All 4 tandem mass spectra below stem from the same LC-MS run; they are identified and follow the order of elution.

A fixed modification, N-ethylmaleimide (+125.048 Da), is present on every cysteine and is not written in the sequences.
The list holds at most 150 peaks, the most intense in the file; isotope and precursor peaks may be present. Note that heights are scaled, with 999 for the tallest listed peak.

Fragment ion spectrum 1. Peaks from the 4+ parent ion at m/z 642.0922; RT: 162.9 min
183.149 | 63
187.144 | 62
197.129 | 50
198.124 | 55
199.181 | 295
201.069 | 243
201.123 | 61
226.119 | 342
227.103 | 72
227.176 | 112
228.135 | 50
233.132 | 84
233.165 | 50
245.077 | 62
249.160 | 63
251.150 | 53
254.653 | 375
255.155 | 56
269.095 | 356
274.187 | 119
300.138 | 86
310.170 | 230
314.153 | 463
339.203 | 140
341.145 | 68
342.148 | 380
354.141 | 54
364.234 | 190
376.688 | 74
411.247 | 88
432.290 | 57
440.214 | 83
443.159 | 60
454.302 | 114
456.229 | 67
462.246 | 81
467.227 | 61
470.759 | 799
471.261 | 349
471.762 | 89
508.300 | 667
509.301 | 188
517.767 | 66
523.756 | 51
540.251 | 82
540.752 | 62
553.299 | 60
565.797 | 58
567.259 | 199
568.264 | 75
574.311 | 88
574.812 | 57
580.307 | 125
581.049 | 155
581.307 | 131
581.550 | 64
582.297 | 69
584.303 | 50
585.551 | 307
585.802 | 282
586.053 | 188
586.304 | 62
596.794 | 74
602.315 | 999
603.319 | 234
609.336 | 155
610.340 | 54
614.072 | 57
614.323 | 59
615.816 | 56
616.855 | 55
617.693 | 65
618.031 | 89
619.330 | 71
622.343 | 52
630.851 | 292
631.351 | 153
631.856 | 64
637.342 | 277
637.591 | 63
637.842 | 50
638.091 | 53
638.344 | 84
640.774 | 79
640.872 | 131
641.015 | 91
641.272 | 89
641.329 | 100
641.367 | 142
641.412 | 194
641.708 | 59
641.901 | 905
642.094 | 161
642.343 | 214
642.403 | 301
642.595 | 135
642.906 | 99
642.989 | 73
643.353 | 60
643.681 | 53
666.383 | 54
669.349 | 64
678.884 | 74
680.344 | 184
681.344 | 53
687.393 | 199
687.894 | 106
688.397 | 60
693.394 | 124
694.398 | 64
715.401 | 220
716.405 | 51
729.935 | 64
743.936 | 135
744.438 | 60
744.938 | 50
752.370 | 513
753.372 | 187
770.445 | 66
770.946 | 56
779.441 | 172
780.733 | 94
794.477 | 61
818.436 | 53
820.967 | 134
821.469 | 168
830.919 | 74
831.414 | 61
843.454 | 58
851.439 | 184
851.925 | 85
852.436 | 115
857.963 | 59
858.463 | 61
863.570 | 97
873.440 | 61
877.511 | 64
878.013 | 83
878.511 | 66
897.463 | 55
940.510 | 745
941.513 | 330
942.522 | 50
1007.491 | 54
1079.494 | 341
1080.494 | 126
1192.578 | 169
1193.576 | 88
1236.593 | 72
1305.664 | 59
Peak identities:
* 274.187 = y2
* 411.247 = y3
* 508.300 = y4
* 254.653 = y4++
* 637.342 = y5
* 752.370 = y6
* 376.688 = y6++
* 851.439 = y7
* 1079.494 = y8
* 540.251 = y8++
* 1192.578 = y9
* 596.794 = y9++
* 1305.664 = y10
* 582.297 = y14+++
* 585.551 = y19++++
* 227.176 = b2
* 364.234 = b3
* 580.307 = b5
* 693.394 = b6
* 630.851 = b11++
* 687.393 = b12++
* 743.936 = b13++
* 857.963 = b14++
* 619.330 = y5-H2O
* 310.170 = y5-H2O++
* 622.343 = b11-NH3++
* 678.884 = b12-NH3++
* 199.181 = a2
* 637.591 = precursor-H2O++++
* 642.094 = precursor++++
* 341.145 = int PEN
* 354.141 = int HTD
* 440.214 = int PENV
* 443.159 = int CVD
* 467.227 = int IHTD
* 553.299 = int PENVL
* 666.383 = int PENVLL
* 255.155 = y4++ isotope
* 509.301 = y4 isotope
* 540.752 = y8++ isotope
* 585.802 = y19++++ isotope
* 586.053 = y19++++ 2nd isotope
* 586.304 = y19++++ 3rd isotope
* 631.351 = b11++ isotope
* 631.856 = b11++ 2nd isotope
* 637.842 = precursor-H2O++++ isotope
* 638.091 = precursor-H2O++++ 2nd isotope
* 638.344 = precursor-H2O++++ 3rd isotope
* 642.343 = precursor++++ isotope
* 642.595 = precursor++++ 2nd isotope
* 687.894 = b12++ isotope
* 688.397 = b12++ 2nd isotope
* 694.398 = b6 isotope
* 744.438 = b13++ isotope
* 744.938 = b13++ 2nd isotope
* 753.372 = y6 isotope
* 852.436 = y7 isotope
* 858.463 = b14++ isotope
* 1080.494 = y8 isotope
* 1193.576 = y9 isotope
Best candidate: IIHTDIKPENVLLCVDEPHVR
Probability correct: 0.99
Next best: none

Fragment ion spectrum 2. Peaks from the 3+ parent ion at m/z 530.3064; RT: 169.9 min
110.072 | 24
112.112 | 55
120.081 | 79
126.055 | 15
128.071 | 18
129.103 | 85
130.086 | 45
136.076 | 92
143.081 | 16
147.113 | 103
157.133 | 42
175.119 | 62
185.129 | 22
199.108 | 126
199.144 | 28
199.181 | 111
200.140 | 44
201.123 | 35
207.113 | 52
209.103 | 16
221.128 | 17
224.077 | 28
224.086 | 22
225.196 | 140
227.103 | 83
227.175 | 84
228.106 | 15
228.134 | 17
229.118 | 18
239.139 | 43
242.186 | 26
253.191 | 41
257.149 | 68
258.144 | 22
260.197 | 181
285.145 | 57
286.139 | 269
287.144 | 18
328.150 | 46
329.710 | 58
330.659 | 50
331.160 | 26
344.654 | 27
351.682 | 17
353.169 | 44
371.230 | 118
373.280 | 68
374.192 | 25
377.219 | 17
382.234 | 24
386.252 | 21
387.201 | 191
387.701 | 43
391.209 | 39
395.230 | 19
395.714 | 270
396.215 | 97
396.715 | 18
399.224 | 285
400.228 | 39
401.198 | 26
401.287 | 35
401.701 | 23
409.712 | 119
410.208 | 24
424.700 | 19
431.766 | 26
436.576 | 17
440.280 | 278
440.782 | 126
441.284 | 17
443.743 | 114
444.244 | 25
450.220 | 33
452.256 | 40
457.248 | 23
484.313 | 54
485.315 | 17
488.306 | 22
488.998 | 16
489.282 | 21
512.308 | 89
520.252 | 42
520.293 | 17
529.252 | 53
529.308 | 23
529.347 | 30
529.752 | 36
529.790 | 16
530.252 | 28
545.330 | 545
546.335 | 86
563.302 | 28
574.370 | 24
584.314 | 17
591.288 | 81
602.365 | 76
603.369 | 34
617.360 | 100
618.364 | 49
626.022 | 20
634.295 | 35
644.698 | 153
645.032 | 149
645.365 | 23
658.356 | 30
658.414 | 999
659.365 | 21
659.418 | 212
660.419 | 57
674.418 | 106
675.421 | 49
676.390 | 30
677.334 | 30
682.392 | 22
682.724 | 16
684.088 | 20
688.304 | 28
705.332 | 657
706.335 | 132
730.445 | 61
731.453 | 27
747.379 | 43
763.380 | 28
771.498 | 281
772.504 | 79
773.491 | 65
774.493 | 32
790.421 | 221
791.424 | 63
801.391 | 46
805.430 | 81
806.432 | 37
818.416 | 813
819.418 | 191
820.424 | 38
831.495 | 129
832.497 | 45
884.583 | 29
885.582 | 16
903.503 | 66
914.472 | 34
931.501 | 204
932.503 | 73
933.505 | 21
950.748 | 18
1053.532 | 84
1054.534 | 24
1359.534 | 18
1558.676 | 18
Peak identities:
* 147.113 = y1
* 260.197 = y2
* 373.280 = y3
* 488.306 = y4
* 545.330 = y5
* 658.414 = y6
* 329.710 = y6++
* 771.498 = y7
* 386.252 = y7++
* 884.583 = y8
* 391.209 = b3
* 520.252 = b4
* 591.288 = b5
* 705.332 = b6
* 353.169 = b6++
* 818.416 = b7
* 409.712 = b7++
* 931.501 = b8
* 129.103 = y1-H2O
* 130.086 = y1-NH3
* 242.186 = y2-H2O
* 688.304 = b6-NH3
* 344.654 = b6-NH3++
* 801.391 = b7-NH3
* 401.198 = b7-NH3++
* 914.472 = b8-NH3
* 457.248 = b8-H2O++
* 207.113 = a2
* 677.334 = a6
* 790.421 = a7
* 903.503 = a8
* 199.181 = int LL-CO
* 200.140 = int NL-CO
* 201.123 = int DI-CO
* 227.175 = int LL
* 228.134 = int NL
* 229.118 = int DI
* 286.139 = int LGD
* 399.224 = int LLGD
* 136.076 = imm(Y)
* 287.144 = int LGD isotope
* 400.228 = int LLGD isotope
* 401.701 = b7-NH3++ isotope
* 546.335 = y5 isotope
* 659.418 = y6 isotope
* 660.419 = y6 2nd isotope
* 706.335 = b6 isotope
* 772.504 = y7 isotope
* 791.424 = a7 isotope
* 819.418 = b7 isotope
* 820.424 = b7 2nd isotope
* 885.582 = y8 isotope
* 932.503 = b8 isotope
* 933.505 = b8 2nd isotope
Best candidate: AYREANLLLGDIIK
Probability correct: 0.99
Next best: none

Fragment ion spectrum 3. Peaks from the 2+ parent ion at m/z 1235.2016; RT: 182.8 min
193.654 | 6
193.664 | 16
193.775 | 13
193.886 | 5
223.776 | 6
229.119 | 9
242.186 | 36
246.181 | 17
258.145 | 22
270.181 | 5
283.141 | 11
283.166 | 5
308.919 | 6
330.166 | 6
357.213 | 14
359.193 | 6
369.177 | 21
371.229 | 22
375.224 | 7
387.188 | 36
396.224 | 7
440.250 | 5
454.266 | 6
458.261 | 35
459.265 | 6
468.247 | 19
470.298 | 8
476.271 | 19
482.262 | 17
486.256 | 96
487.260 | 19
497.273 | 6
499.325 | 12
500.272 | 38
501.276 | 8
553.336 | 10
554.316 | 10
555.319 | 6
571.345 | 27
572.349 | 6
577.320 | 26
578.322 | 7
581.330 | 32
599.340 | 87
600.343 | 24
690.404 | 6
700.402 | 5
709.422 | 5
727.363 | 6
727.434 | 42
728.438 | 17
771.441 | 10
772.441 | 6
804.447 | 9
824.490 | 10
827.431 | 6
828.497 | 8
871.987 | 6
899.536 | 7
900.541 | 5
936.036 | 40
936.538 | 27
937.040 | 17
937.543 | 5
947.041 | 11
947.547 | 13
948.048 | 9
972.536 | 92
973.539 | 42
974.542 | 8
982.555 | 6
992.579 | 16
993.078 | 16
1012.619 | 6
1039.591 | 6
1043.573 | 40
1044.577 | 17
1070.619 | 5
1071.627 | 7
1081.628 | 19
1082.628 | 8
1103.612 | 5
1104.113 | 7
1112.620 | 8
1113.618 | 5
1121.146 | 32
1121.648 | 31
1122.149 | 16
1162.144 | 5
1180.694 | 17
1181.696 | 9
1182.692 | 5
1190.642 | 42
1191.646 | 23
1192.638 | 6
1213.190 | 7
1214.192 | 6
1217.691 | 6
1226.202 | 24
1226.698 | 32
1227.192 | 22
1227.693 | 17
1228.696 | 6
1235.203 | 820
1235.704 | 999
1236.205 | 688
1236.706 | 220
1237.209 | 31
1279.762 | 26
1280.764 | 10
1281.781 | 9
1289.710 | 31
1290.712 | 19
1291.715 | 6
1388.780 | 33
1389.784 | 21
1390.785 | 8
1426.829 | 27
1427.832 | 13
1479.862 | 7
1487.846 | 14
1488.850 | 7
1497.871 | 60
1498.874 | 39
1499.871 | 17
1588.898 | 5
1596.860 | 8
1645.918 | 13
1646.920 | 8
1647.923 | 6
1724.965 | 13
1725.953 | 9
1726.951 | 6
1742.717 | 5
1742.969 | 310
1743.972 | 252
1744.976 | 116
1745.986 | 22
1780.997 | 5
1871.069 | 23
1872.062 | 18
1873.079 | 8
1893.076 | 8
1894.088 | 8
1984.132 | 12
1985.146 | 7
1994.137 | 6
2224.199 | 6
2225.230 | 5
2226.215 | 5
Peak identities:
* 246.181 = y2
* 375.224 = y3
* 476.271 = y4
* 577.320 = y5
* 690.404 = y6
* 804.447 = y7
* 972.536 = y9
* 1043.573 = y10
* 1190.642 = y11
* 1289.710 = y12
* 1388.780 = y13
* 1487.846 = y14
* 1588.898 = y15
* 1645.918 = y16
* 1742.969 = y17
* 871.987 = y17++
* 1871.069 = y18
* 936.036 = y18++
* 1984.132 = y19
* 992.579 = y19++
* 1070.619 = y21++
* 1121.146 = y22++
* 229.119 = b2
* 330.166 = b3
* 387.188 = b4
* 486.256 = b5
* 599.340 = b6
* 727.434 = b7
* 824.490 = b8
* 982.555 = b10
* 1081.628 = b11
* 1180.694 = b12
* 1279.762 = b13
* 1426.829 = b14
* 1497.871 = b15
* 1893.076 = b19
* 947.041 = b19++
* 1994.137 = b20
* 1112.620 = b22++
* 1162.144 = b23++
* 357.213 = y3-H2O
* 458.261 = y4-H2O
* 1724.965 = y17-H2O
* 369.177 = b4-H2O
* 468.247 = b5-H2O
* 581.330 = b6-H2O
* 709.422 = b7-H2O
* 1479.862 = b15-H2O
* 1103.612 = b22-H2O++
* 359.193 = a4
* 571.345 = a6
* 1226.202 = precursor-H2O++
* 1235.203 = precursor++
* 242.186 = int LK
* 258.145 = int TGV
* 270.181 = int GVL
* 283.141 = int PAN
* 371.229 = int TGVL
* 396.224 = int PANI
* 454.266 = int PGTVV
* 497.273 = int PANIT
* 553.336 = int PGTVVV
* 459.265 = y4-H2O isotope
* 487.260 = b5 isotope
* 572.349 = a6 isotope
* 578.322 = y5 isotope
* 600.343 = b6 isotope
* 728.438 = b7 isotope
* 936.538 = y18++ isotope
* 937.040 = y18++ 2nd isotope
* 937.543 = y18++ 3rd isotope
* 947.547 = b19++ isotope
* 948.048 = b19++ 2nd isotope
* 973.539 = y9 isotope
* 974.542 = y9 2nd isotope
* 993.078 = y19++ isotope
* 1044.577 = y10 isotope
* 1082.628 = b11 isotope
* 1104.113 = b22-H2O++ isotope
* 1121.648 = y22++ isotope
* 1122.149 = y22++ 2nd isotope
* 1181.696 = b12 isotope
* 1182.692 = b12 2nd isotope
* 1191.646 = y11 isotope
* 1226.698 = precursor-H2O++ isotope
* 1227.192 = precursor-H2O++ 2nd isotope
* 1227.693 = precursor-H2O++ 3rd isotope
* 1235.704 = precursor++ isotope
* 1236.205 = precursor++ 2nd isotope
* 1236.706 = precursor++ 3rd isotope
* 1280.764 = b13 isotope
* 1290.712 = y12 isotope
* 1291.715 = y12 2nd isotope
* 1389.784 = y13 isotope
* 1390.785 = y13 2nd isotope
* 1427.832 = b14 isotope
* 1488.850 = y14 isotope
* 1498.874 = b15 isotope
* 1499.871 = b15 2nd isotope
* 1646.920 = y16 isotope
* 1647.923 = y16 2nd isotope
* 1743.972 = y17 isotope
* 1744.976 = y17 2nd isotope
* 1745.986 = y17 3rd isotope
* 1872.062 = y18 isotope
* 1873.079 = y18 2nd isotope
* 1894.088 = b19 isotope
* 1985.146 = y19 isotope
Best candidate: VETGVLKPGTVVVFAPANITTEVK
Probability correct: 0.99
Next best: none

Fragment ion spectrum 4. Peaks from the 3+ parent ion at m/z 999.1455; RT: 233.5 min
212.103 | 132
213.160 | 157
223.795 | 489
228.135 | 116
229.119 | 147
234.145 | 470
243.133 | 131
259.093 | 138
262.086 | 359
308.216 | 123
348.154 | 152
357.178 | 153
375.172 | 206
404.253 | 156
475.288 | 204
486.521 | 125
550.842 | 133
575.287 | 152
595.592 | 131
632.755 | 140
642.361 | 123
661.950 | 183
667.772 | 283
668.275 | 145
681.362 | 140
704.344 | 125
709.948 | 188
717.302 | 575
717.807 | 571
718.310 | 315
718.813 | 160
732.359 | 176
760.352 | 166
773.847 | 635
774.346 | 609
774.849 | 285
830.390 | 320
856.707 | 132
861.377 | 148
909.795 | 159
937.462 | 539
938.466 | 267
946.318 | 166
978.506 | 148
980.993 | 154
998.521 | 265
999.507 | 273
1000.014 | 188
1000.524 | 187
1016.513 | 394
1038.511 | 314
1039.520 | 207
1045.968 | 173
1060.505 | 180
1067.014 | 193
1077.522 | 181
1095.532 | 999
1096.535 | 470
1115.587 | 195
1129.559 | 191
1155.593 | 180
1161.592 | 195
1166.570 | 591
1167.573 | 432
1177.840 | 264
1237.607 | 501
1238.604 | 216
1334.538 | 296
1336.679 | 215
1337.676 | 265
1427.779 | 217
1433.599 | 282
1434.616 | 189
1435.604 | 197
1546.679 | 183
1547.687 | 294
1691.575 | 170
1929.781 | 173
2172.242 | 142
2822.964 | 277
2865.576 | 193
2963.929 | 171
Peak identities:
* 234.145 = y2
* 404.253 = y4
* 475.288 = y5
* 937.462 = y9
* 1038.511 = y10
* 1095.532 = y11
* 1166.570 = y12
* 1237.607 = y13
* 1336.679 = y14
* 262.086 = b2
* 375.172 = b3
* 1334.538 = b12
* 1433.599 = b13
* 1546.679 = b14
* 1077.522 = y11-H2O
* 1129.559 = y22-NH3++
* 348.154 = int FEA
* 938.466 = y9 isotope
* 1039.520 = y10 isotope
* 1096.535 = y11 isotope
* 1167.573 = y12 isotope
* 1238.604 = y13 isotope
* 1337.676 = y14 isotope
* 1547.687 = b14 isotope
Best candidate: NM[Oxidation]ITGTSQADCAVLIVAAGTGEFEAGISK
Probability correct: 0.90
Next best: none

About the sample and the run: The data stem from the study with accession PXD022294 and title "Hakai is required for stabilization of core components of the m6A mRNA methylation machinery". Sample source (organism): Drosophila melanogaster. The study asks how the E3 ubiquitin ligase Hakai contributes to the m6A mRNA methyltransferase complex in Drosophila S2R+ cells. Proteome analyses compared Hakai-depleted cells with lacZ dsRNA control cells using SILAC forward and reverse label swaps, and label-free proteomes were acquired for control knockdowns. Sample conditions: strain: S2R+; material: cells; genotype: control knockdown (lacZ dsRNA). Digest: trypsin. The measurements used Q Exactive Plus as the mass spectrometer and HCD for fragmentation.